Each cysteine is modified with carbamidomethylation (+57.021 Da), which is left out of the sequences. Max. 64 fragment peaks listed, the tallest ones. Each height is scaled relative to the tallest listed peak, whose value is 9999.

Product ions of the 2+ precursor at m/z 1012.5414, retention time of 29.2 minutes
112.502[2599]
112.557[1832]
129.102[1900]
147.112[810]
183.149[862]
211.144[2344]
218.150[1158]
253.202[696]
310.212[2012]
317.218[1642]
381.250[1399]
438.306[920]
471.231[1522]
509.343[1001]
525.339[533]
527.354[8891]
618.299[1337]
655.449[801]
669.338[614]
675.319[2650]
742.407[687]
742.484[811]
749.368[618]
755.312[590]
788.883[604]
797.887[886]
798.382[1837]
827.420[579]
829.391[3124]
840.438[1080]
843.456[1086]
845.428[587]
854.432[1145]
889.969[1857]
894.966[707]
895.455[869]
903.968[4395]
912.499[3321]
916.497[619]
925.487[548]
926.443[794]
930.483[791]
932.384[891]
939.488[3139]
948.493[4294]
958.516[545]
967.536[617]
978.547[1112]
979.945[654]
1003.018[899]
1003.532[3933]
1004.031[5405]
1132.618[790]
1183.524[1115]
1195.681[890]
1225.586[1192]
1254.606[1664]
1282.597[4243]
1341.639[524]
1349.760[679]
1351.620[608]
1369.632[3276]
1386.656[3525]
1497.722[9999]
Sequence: AENRFGPGPPCVSKPLVAK, near certain, 99%
Modified residues: only the fixed ones
Monoisotopic mass: 2023.0673 Da
Share of listed intensity explained: 73%
Cleavages seen: 14 of 18
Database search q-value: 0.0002
Order not fixed by the main ion series: A1-E2, N3-R4, P7-G8, P10-C11
Fragment annotation: [(129.102, "y1-H2O+"), (147.112, "y1+"), (183.149, "internal PL-CO"), (211.144, "internal PL"), (218.150, "y2+"), (310.212, "internal PLV"), (317.218, "y3+"), (381.250, "internal PLVA"), (438.306, "internal KPLV"), (471.231, "b4+"), (527.354, "y5+"), (618.299, "b5+"), (655.449, "y6+"), (669.338, "internal PPCVSK"), (675.319, "b6+"), (742.484, "y7+"), (749.368, "b14++"), (788.883, "b15-H2O++"), (797.887, "b15++"), (829.391, "b8+"), (845.428, "b16-H2O++"), (854.432, "b16++"), (894.966, "b17-H2O++"), (895.455, "b17-NH3++"), (903.968, "b17++"), (912.499, "y17++"), (926.443, "b9+"), (930.483, "b18-H2O++"), (939.488, "b18++"), (1003.532, "precursor-H2O++"), (1004.031, "precursor-NH3++"), (1183.524, "b11+"), (1195.681, "y11+"), (1254.606, "a12+"), (1282.597, "b12+"), (1341.639, "a13+"), (1349.760, "y13+"), (1351.620, "b13-H2O+"), (1369.632, "b13+"), (1497.722, "b14+")]

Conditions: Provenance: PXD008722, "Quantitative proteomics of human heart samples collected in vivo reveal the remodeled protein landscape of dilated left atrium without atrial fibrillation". Organism(s): Homo sapiens. Conditions of this sample: material: right atrium biopsy; clinical group: mitral valve regurgitation; fraction: 11. The digestion used trypsin. Fragmentation was carried out by HCD, with Q Exactive as the instrument.